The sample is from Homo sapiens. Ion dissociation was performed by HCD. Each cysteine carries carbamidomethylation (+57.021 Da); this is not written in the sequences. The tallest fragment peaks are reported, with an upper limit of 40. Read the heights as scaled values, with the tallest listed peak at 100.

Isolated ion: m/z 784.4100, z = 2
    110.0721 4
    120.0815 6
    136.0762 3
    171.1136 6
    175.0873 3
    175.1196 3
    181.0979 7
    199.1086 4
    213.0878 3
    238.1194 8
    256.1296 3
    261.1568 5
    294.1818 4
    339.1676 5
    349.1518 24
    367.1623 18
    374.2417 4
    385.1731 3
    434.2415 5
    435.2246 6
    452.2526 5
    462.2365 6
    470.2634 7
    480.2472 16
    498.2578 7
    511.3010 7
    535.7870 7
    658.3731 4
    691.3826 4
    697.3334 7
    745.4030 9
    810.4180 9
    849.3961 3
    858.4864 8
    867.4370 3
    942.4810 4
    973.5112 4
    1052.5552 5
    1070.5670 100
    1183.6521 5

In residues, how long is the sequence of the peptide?
Length: 15 residues.

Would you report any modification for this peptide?
No modifications to list.

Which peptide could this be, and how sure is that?
EGPTLPDISFHLGGK (0.99)

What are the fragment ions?
110.0721 = imm. H, 120.0815 = imm. F, 171.1136 = internal LG, 181.0979 = internal PT-H2O, 199.1086 = internal PT, 213.0878 = internal PD, 256.1296 = a(3), 261.1568 = y(3), 367.1623 = b(4)-H2O, 374.2417 = y(4), 385.1731 = b(4), 470.2634 = a(5), 480.2472 = b(5)-H2O, 498.2578 = b(5), 511.3010 = y(5), 535.7870 = y(10)++, 658.3731 = y(6), 691.3826 = y(13)++, 697.3334 = internal PDISFH, 745.4030 = y(7), 858.4864 = y(8), 973.5112 = y(9), 1052.5552 = y(10)-H2O, 1070.5670 = y(10), 1183.6521 = y(11)

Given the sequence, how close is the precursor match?
The error is +0.8 ppm relative to the theoretical m/z of 784.4094.

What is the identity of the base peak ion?
The peak at m/z 1070.5670 comes from y(10), that is, the last 10 residues (PDISFHLGGK), charge 1+.

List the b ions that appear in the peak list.
b4 and b5.

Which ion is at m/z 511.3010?
m/z 511.3010 is identified as y(5), representing the last 5 residues (HLGGK), charge 1+.